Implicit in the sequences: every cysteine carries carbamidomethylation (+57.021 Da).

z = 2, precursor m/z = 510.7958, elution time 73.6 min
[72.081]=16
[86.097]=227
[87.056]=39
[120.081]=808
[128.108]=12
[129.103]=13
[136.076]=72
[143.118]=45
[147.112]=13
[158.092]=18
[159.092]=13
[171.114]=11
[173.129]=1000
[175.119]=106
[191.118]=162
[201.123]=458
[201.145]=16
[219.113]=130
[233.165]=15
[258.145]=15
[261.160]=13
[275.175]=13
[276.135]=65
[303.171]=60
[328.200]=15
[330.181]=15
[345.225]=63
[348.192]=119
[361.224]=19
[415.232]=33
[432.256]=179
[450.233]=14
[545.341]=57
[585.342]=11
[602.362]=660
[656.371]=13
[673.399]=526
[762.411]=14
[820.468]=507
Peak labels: imm. L/I at 86.097, imm. F at 120.081, internal GI-CO at 143.118, y1-NH3 at 158.092, internal GI at 171.114, a2 at 173.129, y1 at 175.119, internal FA-CO at 191.118, b2 at 201.123, internal FA at 219.113, internal LF-CO at 233.165, internal GIS at 258.145, internal LF at 261.160, internal FAG at 276.135, y3-NH3 at 328.200, b3-H2O at 330.181, y3 at 345.225, b3 at 348.192, y4-NH3 at 415.232, y4 at 432.256, y5 at 545.341, y6 at 602.362, y7-NH3 at 656.371, y7 at 673.399, y8 at 820.468
Sequences that fit:
1. SLFAGISGLR 99%
Calculated mass: 1019.5764 Da
Mass error: +0.7 ppm
Matched intensity: 94%
Backbone bonds with an ion: 7 of 9
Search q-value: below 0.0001

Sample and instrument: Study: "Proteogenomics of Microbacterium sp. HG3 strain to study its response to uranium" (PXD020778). Sample origin: Microbacterium sp. Conditions of this sample: strain: HG3. Protein digestion was performed with trypsin. Instrument of acquisition: Q Exactive HF.